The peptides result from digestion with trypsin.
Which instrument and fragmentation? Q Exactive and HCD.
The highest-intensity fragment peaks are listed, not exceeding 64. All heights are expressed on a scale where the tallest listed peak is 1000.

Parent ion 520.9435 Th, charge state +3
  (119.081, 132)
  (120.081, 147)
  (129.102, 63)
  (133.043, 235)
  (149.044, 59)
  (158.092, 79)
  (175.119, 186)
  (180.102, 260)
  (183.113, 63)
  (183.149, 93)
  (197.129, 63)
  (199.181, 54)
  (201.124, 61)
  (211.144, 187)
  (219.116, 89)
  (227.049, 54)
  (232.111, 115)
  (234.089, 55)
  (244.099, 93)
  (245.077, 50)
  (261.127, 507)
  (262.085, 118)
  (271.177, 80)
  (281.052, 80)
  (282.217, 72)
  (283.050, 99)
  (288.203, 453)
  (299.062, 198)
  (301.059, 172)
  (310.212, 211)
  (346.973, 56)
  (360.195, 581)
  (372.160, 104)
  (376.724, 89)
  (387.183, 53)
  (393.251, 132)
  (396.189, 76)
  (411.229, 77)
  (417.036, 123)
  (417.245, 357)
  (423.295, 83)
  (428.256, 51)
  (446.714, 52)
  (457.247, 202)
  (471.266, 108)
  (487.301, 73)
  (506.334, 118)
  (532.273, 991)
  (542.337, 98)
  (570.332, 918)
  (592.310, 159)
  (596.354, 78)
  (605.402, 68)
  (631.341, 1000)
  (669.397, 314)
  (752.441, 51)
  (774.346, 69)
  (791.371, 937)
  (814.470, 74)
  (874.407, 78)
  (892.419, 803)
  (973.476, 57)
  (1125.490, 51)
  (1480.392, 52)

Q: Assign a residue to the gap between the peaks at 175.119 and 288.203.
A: Subtraction gives 113.084, which matches the residue mass of leucine or isoleucine (L/I) (113.084).

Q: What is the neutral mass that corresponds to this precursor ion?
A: Mass (neutral) 1559.809 Da, computed as (m/z − 1.00728) × 3.

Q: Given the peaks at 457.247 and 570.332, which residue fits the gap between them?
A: The gap amounts to 113.085; the matching residue is leucine or isoleucine (L/I) at residue mass 113.084.

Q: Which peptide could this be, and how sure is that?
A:
  IM[Oxidation]VPLVTC[Carbamidomethyl]VDELR [very strong]

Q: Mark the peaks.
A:
m/z 175.12: y1+ +R
m/z 288.20: y2+ +L
m/z 417.25: y3+ +E
m/z 532.27: y4+ +D
m/z 631.34: y5+ +V
m/z 791.37: y6+ +C[Carbamidomethyl]
m/z 396.19: y6++
m/z 892.42: y7+ +T
m/z 446.71: y7++
m/z 261.13: b2+ +IM[Oxidation]
m/z 360.20: b3+ +V
m/z 457.25: b4+ +P
m/z 570.33: b5+ +L
m/z 669.40: b6+ +V
m/z 158.09: y1-NH3+
m/z 271.18: y2-NH3+
m/z 774.35: y6-NH3+
m/z 387.18: y6-H2O++
m/z 874.41: y7-H2O+
m/z 973.48: y8-H2O+
m/z 592.31: y10-H2O++
m/z 197.13: b2-CH4SO+
m/z 393.25: b4-CH4SO+
m/z 506.33: b5-CH4SO+
m/z 605.40: b6-CH4SO+
m/z 752.44: b7-H2O+
m/z 542.34: a5+
m/z 183.11: internal-VT-H2O
m/z 183.15: internal-PL-CO
m/z 201.12: internal-VT
m/z 211.14: internal-PL
m/z 234.09: internal-TC[Carbamidomethyl]-CO
m/z 245.08: internal-DE
m/z 262.09: internal-TC[Carbamidomethyl]
m/z 310.21: internal-VPL
m/z 133.04: Imm-C(cam)

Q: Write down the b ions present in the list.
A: b2, b3, b4, b5 and b6.

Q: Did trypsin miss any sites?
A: It has none.